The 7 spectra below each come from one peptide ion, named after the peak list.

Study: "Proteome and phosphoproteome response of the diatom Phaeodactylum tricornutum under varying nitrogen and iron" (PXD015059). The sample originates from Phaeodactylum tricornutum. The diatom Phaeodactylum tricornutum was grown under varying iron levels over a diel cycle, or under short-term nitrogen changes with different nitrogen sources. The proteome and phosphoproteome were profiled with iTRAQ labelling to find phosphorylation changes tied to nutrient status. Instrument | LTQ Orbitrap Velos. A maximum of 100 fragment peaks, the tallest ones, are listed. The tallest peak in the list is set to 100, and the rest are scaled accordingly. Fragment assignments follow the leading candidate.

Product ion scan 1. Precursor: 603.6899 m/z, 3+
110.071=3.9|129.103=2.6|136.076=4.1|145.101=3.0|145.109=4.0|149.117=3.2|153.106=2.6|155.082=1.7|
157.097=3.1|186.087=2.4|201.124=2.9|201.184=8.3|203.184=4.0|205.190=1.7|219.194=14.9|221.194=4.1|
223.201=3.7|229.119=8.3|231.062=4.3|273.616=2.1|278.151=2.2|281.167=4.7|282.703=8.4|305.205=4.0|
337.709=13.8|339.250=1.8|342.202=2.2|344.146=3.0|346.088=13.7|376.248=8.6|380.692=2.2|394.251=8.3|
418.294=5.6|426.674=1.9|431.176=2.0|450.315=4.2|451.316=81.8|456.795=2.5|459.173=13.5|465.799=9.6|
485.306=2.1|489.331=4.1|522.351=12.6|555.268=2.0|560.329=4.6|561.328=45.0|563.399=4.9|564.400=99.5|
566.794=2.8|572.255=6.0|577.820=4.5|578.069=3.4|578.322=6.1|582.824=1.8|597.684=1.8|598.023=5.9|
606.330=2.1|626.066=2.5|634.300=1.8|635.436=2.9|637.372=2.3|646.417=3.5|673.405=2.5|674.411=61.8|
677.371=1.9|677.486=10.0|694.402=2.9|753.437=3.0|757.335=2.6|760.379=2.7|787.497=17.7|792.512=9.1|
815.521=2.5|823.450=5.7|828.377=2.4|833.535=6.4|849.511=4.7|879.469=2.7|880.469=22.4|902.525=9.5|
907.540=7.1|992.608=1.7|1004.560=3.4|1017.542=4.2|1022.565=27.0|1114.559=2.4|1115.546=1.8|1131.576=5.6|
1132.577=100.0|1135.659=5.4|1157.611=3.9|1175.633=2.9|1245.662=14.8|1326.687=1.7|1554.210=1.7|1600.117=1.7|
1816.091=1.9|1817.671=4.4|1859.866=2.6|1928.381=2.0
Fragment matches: 451.316 [y1], 564.400 [y2], 282.703 [y2^2], 677.486 [y3], 339.250 [y3^2], 792.512 [y4], 907.540 [y5], 1022.565 [y6], 1135.659 [y7], 376.248 [b1], 561.328 [b3], 674.411 [b4], 787.497 [b5], 902.525 [b6], 1017.542 [b7], 1132.577 [b8], 1245.662 [b9], 1004.560 [y6-18], 1114.559 [b8-18], 1115.546 [b8-17], 646.417 [a4], 597.684 [precursor-18^3], 598.023 [precursor-17^3], 186.087 [int(GQ)], 201.124 [int(ID-28)], 229.119 [int(ID)], 231.062 [int(DD)], 342.202 [int(IID)], 344.146 [int(IDD)], 346.088 [int(DDD)], 459.173 [int(IDDD)]
Shortlist:
1. [iTRAQ8plex]-AGQIIDDDILK[iTRAQ8plex] (99%)
Precursor neutral mass: 1808.048 Da | Residues the ladder does not order: G2-Q3

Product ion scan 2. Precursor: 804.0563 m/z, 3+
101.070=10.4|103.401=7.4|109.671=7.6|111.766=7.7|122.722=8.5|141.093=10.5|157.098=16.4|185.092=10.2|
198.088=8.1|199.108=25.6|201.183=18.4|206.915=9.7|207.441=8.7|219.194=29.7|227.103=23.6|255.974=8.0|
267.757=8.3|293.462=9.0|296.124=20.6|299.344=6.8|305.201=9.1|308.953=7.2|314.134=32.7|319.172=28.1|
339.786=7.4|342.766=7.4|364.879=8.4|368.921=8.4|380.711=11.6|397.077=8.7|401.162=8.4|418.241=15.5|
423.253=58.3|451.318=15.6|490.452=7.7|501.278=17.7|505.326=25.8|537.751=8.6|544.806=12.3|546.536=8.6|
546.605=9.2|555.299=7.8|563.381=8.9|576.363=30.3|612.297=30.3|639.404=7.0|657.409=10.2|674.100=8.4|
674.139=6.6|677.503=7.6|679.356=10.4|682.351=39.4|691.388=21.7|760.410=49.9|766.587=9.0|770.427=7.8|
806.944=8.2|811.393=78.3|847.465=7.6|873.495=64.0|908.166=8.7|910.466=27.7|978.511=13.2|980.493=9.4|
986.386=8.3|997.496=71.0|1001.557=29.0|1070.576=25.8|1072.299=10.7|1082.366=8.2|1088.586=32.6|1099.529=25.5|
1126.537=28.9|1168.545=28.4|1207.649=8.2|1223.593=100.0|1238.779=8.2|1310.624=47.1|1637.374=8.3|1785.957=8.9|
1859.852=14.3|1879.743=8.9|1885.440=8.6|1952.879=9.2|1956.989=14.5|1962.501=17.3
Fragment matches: 319.172 [y3], 418.241 [y4], 682.351 [y6], 811.393 [y7], 910.466 [y8], 997.496 [y9], 1126.537 [y10], 1223.593 [y11], 612.297 [y11^2], 1310.624 [y12], 505.326 [b2], 576.363 [b3], 691.388 [b4], 1099.529 [b7], 760.410 [b5-98], 873.495 [b6-98], 1001.557 [b7-98], 1088.586 [b8-98], 1168.545 [b8-18], 157.098 [int(VG)], 185.092 [int(SP)], 199.108 [int(PE-28)], 227.103 [int(PE)], 296.124 [int(SPE-18)], 314.134 [int(SPE)], 401.162 [int(SPES)], 101.070 [Q immonium]
Shortlist:
1. [iTRAQ8plex]-SLADS[Phospho]LQSPESVETYVGSR picked at isotope +1 (99%)
Precursor neutral mass: 2409.147 Da (M+1 peak) | Residues the ladder does not order: S1-L2, S5-Q7, T14-Y15, G17-R19

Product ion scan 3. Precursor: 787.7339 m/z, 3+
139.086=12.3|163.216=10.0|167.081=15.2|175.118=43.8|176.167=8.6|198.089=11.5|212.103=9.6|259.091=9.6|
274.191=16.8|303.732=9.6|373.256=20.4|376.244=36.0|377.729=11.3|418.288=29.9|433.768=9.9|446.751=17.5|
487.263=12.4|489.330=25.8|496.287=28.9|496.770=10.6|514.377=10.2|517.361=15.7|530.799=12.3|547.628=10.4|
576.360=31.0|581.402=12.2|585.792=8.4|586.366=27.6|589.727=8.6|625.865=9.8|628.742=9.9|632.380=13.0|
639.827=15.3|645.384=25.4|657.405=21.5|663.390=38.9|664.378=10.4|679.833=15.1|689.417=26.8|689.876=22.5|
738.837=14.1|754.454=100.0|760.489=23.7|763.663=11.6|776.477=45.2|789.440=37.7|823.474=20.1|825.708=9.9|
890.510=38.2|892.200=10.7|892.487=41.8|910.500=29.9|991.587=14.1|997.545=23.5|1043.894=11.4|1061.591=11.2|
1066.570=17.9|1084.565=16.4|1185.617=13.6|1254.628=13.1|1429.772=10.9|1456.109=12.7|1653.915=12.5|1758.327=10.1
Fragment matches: 175.118 [y1], 274.191 [y2], 373.256 [y3], 586.366 [y6], 657.405 [y7], 754.454 [y8], 377.729 [y8^2], 376.244 [b1], 489.330 [b2], 576.360 [b3], 663.390 [b4], 776.477 [b5], 890.510 [b6], 991.587 [b7], 823.474 [y9-98], 910.500 [y10-98], 997.545 [y11-98], 1084.565 [y12-98], 1185.617 [y13-98], 645.384 [b4-18], 1061.591 [b8-17]
Shortlist:
1. [iTRAQ8plex]-ALSSLNTSTSSSS[Phospho]PAGGVVVR (95%)
Precursor neutral mass: 2360.180 Da | Residues the ladder does not order: S8-S13, G16-V18

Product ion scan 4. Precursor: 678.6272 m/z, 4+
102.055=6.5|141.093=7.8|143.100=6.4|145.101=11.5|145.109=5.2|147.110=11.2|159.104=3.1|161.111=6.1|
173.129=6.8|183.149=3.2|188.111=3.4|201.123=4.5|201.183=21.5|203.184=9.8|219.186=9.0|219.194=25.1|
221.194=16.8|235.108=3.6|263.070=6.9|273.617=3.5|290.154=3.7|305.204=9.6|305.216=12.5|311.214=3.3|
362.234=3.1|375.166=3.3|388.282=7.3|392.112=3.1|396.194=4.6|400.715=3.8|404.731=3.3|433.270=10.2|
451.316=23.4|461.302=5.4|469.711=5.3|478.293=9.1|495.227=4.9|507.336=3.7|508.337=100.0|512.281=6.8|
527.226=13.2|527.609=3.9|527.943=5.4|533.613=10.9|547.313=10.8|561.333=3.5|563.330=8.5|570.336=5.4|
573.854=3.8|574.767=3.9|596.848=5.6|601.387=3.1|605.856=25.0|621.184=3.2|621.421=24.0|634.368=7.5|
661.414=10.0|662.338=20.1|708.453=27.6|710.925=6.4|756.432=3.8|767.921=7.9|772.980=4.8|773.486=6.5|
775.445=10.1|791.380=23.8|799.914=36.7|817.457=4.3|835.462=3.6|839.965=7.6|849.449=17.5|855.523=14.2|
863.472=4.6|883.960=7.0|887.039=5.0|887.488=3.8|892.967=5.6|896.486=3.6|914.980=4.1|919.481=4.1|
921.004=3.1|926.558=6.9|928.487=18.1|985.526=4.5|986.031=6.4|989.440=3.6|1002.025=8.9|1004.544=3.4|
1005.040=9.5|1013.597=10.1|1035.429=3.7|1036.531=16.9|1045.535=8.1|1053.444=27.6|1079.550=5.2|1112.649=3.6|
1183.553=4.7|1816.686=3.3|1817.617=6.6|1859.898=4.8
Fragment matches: 451.316 [y1], 508.337 [y2], 621.421 [y3], 311.214 [y3^2], 708.453 [y4], 855.523 [y5], 926.558 [y6], 1013.597 [y7], 1112.649 [y8], 772.980 [y9^2], 887.039 [y11^2], 362.234 [b1], 433.270 [b2], 547.313 [b3], 662.338 [b4], 791.380 [b5], 1053.444 [b7], 799.914 [b9^2], 849.449 [b10^2], 892.967 [b11^2], 928.487 [b12^2], 1002.025 [b13^2], 1045.535 [b14^2], 989.440 [b7-64], 1035.429 [b7-18], 883.960 [b11-18^2], 919.481 [b12-18^2], 1036.531 [b14-18^2], 173.129 [int(SL-28)], 201.123 [int(SL)], 235.108 [int(FS)], 263.070 [int(M[Oxidation]D)], 392.112 [int(DEM[Oxidation])], 661.414 [int(DLK[iTRAQ8plex])], 102.055 [E immonium], 305.216 [whole tag], 773.486 [y9^2 isotope]
Shortlist:
1. [iTRAQ8plex]-GANDEM[Oxidation]DLK[iTRAQ8plex]VSAFSLGK[iTRAQ8plex] picked at isotope +1 (99%)
Precursor neutral mass: 2710.480 Da (M+1 peak) | Residues the ladder does not order: none

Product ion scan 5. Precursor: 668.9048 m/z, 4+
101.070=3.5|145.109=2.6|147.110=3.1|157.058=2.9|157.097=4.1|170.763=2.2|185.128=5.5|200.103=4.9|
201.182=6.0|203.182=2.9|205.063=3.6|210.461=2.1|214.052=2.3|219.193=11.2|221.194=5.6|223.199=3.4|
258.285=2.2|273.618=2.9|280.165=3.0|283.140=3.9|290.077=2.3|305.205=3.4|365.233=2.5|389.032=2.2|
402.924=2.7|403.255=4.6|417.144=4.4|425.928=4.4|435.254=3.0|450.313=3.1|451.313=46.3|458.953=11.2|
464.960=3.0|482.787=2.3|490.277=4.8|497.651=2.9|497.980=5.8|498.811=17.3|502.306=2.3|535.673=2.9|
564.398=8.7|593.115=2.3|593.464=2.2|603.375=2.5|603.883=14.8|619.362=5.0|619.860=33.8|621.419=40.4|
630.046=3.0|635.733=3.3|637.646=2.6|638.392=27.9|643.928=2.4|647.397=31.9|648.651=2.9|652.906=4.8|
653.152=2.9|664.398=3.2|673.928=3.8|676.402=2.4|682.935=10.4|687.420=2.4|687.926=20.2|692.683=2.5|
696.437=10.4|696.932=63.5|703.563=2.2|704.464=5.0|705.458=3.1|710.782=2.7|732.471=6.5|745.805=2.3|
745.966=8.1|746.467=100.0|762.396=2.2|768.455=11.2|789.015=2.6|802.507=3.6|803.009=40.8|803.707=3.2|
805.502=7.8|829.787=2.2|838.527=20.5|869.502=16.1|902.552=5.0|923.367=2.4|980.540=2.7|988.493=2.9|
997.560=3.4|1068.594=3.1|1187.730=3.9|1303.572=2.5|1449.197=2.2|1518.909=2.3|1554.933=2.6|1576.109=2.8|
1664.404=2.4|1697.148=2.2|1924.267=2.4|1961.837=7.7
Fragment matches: 451.313 [y1], 564.398 [y2], 621.419 [y3], 768.455 [y4], 869.502 [y5], 435.254 [y5^2], 997.560 [y6], 1068.594 [y7], 498.811 [b4^2], 603.883 [b6^2], 647.397 [b7^2], 696.932 [b8^2], 746.467 [b9^2], 803.009 [b10^2], 838.527 [b11^2], 902.552 [b12^2], 704.464 [y4-64], 805.502 [y5-64], 403.255 [y5-64^2], 980.540 [y6-17], 490.277 [y6-18^2], 638.392 [b7-18^2], 687.926 [b8-18^2], 652.906 [precursor-64^4], 664.398 [precursor-18^4], 185.128 [int(LA)], 200.103 [int(AQ)], 205.063 [int(M[Oxidation]G)], 101.070 [Q immonium], 305.205 [whole tag], 653.152 [precursor-64^4 isotope], 705.458 [y4-64 isotope]
Shortlist:
1. [iTRAQ8plex]-TGK[iTRAQ8plex]TPLSVVLAQTM[Oxidation]GLK[iTRAQ8plex] (99%)
Precursor neutral mass: 2671.590 Da | Residues the ladder does not order: T1-T4, P5-L6

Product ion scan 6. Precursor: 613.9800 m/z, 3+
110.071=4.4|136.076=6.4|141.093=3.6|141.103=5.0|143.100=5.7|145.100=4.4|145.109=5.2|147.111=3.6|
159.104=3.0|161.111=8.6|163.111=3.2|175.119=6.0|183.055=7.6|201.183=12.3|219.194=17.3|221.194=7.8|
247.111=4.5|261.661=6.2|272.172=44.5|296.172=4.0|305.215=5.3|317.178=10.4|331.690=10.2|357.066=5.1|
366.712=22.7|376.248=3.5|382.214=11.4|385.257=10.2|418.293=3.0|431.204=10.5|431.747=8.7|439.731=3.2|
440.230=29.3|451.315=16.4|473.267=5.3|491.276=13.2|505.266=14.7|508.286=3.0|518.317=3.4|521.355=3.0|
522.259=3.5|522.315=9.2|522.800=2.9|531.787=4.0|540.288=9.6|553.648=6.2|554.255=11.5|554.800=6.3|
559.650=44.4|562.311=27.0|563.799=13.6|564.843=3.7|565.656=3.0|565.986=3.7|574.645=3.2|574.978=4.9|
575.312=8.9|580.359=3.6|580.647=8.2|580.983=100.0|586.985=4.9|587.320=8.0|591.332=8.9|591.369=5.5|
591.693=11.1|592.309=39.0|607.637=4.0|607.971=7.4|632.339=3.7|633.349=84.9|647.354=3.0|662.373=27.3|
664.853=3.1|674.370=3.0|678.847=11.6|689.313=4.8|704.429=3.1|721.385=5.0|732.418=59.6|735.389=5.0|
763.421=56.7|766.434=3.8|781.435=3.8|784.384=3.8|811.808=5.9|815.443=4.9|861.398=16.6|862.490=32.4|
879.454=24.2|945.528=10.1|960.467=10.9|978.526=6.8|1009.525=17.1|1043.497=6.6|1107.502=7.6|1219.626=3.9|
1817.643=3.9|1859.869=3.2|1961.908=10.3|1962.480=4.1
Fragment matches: 175.119 [y1], 272.172 [y2], 385.257 [y3], 522.315 [y4], 261.661 [y4^2], 689.313 [y5], 861.398 [y7], 431.204 [y7^2], 960.467 [y8], 1107.502 [y9], 554.255 [y9^2], 376.248 [b1], 491.276 [b2], 562.311 [b3], 633.349 [b4], 732.418 [b5], 879.454 [b6], 978.526 [b7], 784.384 [b12^2], 591.332 [y5-98], 296.172 [y5-98^2], 662.373 [y6-98], 331.690 [y6-98^2], 763.421 [y7-98], 382.214 [y7-98^2], 862.490 [y8-98], 431.747 [y8-98^2], 1009.525 [y9-98], 1043.497 [y9-64], 505.266 [y9-98^2], 522.259 [y9-64^2], 554.800 [y10-98^2], 473.267 [b2-18], 1219.626 [b10-98], 678.847 [b11-98^2], 735.389 [b12-98^2], 704.429 [a5], 580.983 [precursor-98^3], 592.309 [precursor-64^3], 607.637 [precursor-18^3], 607.971 [precursor-17^3], 247.111 [int(VM[Oxidation])], 110.071 [H immonium], 305.215 [whole tag]
Shortlist:
1. [iTRAQ8plex]-ADAAVM[Oxidation]VTAS[Phospho]HLPR picked at isotope +1 (99%)
Precursor neutral mass: 1838.918 Da (M+1 peak) | Residues the ladder does not order: T8-A9

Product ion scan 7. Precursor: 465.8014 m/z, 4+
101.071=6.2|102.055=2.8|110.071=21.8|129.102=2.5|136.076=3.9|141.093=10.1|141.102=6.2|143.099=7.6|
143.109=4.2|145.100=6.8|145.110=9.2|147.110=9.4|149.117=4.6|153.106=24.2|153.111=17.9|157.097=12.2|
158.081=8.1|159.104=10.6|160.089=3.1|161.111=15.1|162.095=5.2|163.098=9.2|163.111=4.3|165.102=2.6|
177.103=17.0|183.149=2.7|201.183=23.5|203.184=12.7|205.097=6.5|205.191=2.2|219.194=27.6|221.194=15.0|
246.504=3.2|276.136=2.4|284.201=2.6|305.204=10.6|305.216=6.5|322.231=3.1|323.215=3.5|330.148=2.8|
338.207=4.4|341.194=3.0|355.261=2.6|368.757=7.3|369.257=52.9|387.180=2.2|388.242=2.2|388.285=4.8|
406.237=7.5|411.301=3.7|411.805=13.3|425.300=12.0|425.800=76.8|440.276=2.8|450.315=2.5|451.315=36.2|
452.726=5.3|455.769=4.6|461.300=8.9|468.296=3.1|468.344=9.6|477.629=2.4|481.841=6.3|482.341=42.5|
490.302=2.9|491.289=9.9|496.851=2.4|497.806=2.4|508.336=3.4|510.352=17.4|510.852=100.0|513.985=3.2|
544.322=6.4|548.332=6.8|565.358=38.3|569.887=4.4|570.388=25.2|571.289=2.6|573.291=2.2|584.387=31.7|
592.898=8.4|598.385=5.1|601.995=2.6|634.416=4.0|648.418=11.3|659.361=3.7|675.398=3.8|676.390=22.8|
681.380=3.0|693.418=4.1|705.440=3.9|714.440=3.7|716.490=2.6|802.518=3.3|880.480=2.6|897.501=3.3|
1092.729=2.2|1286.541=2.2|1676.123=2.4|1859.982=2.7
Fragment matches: 451.315 [y1], 565.358 [y2], 693.418 [y3], 897.501 [y5], 369.257 [b1^2], 425.800 [b2^2], 482.341 [b3^2], 510.852 [b4^2], 584.387 [b5^2], 648.418 [b6^2], 705.440 [b7^2], 548.332 [y2-17], 675.398 [y3-18], 676.390 [y3-17], 880.480 [y5-17], 461.300 [precursor-18^4], 177.103 [int(GF-28)], 205.097 [int(GF)], 276.136 [int(FQ)], 101.071 [Q immonium], 305.216 [whole tag]
Shortlist:
1. [iTRAQ8plex]-K[iTRAQ8plex]LLGFQNK[iTRAQ8plex] (99%)
Precursor neutral mass: 1859.176 Da | Residues the ladder does not order: none